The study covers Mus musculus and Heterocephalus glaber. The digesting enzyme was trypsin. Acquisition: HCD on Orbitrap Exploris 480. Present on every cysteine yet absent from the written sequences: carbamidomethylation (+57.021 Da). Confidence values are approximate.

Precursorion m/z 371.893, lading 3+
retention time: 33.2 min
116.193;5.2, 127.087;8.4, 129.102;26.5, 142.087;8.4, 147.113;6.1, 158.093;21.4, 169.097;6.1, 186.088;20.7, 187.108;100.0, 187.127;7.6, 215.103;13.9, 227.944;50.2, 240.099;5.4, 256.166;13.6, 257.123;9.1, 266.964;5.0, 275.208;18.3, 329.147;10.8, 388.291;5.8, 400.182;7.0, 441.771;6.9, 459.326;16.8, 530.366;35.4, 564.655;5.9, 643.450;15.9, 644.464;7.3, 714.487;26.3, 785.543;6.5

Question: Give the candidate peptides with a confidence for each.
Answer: LNNEIAAIKK (99%)

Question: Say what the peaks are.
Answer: 530.366 is y5, 129.102 is y1-H2O, 275.208 is y2, 459.326 is y4, 643.450 is y6, 256.166 is internal IAA, 147.113 is y1, 388.291 is y3